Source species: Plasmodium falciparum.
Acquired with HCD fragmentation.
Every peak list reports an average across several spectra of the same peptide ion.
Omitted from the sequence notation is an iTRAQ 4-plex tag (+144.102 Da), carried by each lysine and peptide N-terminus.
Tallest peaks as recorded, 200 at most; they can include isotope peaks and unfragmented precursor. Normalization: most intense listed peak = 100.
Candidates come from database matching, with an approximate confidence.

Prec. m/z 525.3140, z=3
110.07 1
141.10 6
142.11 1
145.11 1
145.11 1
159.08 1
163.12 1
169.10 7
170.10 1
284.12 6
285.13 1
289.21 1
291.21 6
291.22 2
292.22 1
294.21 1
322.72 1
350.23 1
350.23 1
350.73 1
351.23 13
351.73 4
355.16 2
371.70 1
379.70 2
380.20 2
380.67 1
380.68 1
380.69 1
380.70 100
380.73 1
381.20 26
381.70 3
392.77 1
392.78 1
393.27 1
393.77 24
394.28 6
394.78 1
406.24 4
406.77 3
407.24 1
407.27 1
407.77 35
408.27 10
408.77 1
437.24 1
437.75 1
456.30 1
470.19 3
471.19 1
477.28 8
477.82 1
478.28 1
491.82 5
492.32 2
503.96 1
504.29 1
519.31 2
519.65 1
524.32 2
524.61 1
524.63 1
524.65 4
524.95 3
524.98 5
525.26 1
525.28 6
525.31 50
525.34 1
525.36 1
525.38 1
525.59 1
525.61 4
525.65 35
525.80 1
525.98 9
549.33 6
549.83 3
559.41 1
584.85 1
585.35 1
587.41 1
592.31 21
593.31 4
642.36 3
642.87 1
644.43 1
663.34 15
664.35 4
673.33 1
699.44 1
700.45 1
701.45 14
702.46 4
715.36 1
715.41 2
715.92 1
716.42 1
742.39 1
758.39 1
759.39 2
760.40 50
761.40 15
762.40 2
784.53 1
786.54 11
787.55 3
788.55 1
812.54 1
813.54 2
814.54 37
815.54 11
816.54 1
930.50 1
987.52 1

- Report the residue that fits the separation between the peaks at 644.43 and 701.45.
  The step is 57.02; glycine (G) has residue mass 57.02 and matches it.

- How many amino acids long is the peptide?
  It contains 12 residues.

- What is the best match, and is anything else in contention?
  1. KGIGGIPADADK (99%)

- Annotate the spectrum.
  int. PA-CO at 141.10, int. PA-CO isotope at 142.11, intact tag at 145.11, int. PA at 169.10, int. PA isotope at 170.10, int. PAD at 284.12, int. PAD isotope at 285.13, y1 at 291.21, y1 isotope at 292.22, b3++ at 294.21, b4++ at 322.72, b5++ at 351.23, b5++ isotope at 351.73, int. PADA at 355.16, y6-H2O++ at 371.70, y6++ at 380.70, y6++ isotope at 381.20, y6++ 2nd isotope at 381.70, y2 at 406.24, y2 isotope at 407.24, b6++ at 407.77, b6++ isotope at 408.27, b6++ 2nd isotope at 408.77, y7++ at 437.24, y7++ isotope at 437.75, b7++ at 456.30, int. PADAD at 470.19, int. PADAD isotope at 471.19, y3 at 477.28, y3 isotope at 478.28, b8++ at 491.82, b8++ isotope at 492.32, precursor-H2O+++ at 519.31, precursor-H2O+++ isotope at 519.65, precursor+++ at 525.31, b9++ at 549.33, b9++ isotope at 549.83, a3 at 559.41, b10++ at 584.85, b10++ isotope at 585.35, b3 at 587.41, y4 at 592.31, y4 isotope at 593.31, b11++ at 642.36, b11++ isotope at 642.87, b4 at 644.43, y5 at 663.34, y5 isotope at 664.35, b5 at 701.45, b5 isotope at 702.46, y6-H2O at 742.39, y6 at 760.40, y6 isotope at 761.40, y6 2nd isotope at 762.40, a6 at 786.54, a6 isotope at 787.55, a6 2nd isotope at 788.55, b6 at 814.54, b6 isotope at 815.54, b6 2nd isotope at 816.54, y8 at 930.50, y9 at 987.52

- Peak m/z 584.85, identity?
  m/z 584.85 is assigned as b10++, that is, the first 10 residues (KGIGGIPADA), charge 2+.

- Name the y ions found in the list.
  y1, y2, y3, y4, y5, y6, y7, y8 and y9.

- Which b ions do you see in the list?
  b3, b4, b5, b6, b7, b8, b9, b10 and b11.